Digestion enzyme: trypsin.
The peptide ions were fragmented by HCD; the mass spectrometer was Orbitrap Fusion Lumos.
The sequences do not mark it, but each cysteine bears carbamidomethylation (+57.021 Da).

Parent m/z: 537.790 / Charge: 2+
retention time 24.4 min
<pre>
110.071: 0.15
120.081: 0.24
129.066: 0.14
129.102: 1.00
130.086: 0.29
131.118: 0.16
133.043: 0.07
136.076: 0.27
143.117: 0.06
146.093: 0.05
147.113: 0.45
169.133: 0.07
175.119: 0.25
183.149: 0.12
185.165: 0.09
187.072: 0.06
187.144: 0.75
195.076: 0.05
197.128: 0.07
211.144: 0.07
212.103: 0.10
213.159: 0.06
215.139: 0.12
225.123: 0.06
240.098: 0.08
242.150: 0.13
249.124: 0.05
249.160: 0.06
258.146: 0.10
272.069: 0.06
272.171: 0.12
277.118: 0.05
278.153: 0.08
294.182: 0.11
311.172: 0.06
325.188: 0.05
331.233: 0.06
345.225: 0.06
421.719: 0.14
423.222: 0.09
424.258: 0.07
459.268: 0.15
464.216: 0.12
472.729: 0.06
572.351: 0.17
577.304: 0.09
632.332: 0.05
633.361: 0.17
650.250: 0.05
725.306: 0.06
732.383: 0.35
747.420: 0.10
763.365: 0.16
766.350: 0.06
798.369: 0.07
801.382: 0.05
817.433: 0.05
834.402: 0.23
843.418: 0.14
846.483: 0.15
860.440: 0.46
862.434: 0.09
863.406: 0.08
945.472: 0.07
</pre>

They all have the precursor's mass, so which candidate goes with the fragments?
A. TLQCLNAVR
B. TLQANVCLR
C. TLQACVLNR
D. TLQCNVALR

Chosen: A (TLQCLNAVR).

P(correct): 99%
Fragment ions: immonium C(cam) = 133.043, y(1) = 175.119, a(2) = 187.144, b(2)-H2O = 197.128, b(2) = 215.139, b(3)-H2O = 325.188, y(3) = 345.225, y(4) = 459.268, y(5) = 572.351, y(6) = 732.383, y(7)-NH3 = 843.418, y(7) = 860.440